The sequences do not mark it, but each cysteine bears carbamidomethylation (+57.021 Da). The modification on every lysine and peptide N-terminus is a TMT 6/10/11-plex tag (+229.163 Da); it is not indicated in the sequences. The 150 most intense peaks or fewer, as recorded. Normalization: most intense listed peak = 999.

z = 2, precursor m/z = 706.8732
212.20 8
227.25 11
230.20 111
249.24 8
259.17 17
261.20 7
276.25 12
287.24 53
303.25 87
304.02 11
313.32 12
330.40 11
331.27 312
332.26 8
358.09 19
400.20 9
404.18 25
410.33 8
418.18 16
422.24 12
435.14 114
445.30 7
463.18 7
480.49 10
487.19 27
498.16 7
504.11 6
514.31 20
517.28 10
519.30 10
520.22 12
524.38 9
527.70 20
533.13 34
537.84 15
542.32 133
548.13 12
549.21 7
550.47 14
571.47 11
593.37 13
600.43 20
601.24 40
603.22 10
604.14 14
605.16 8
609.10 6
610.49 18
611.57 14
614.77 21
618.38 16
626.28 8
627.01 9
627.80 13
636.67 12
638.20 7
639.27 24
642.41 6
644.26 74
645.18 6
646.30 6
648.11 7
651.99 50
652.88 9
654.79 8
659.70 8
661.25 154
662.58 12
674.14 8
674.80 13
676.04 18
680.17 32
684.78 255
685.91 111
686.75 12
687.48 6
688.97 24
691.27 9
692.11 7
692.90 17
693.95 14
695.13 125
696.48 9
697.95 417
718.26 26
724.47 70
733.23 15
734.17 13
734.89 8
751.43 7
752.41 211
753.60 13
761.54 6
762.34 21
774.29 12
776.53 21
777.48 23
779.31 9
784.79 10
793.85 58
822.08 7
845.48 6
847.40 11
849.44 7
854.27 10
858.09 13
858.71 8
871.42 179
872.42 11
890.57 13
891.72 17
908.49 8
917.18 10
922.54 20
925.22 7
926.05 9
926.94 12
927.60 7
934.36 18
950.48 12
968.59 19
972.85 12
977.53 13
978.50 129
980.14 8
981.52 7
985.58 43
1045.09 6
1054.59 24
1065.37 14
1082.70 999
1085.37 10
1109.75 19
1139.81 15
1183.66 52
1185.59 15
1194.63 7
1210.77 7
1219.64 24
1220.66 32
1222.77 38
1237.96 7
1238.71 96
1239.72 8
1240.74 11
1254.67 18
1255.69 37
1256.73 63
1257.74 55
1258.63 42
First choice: TPNPIPQ(deam)MER
Match confidence: 98%
Lower-ranked matches: none close
Mass error: -1.0 ppm
Bond coverage: 7 of 9
Protein match: Pyruvate, phosphate dikinase (PPDK, A0SNX6)
Location: 281-290
Residues whose order the peaks leave open: P6-Q7, M8-E9
Ions assigned:
435.14	y3
661.25	y5
871.42	y7
985.58	y8
1082.70	y9
542.32	b3
639.27	b4
752.41	b5
978.50	b7
1238.71	b9
287.24	y2-NH3
644.26	y5-NH3
1220.66	b9-H2O
303.25	a1
514.31	a3
724.47	a5
331.27	b1 or y5++
697.95	precursor-H2O++
645.18	y5-NH3 iso1
753.60	b5 iso1
872.42	y7 iso1
1239.72	b9 iso1

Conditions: The sample under study is from Paratrimastix pyriformis. Sample conditions: material: cells; tmt channels: differential centrifugation subcellular fractions (LOPIT). Digested with trypsin. These are CID spectra acquired on Orbitrap Fusion. Expect fragment mass errors of up to 0.5 m/z.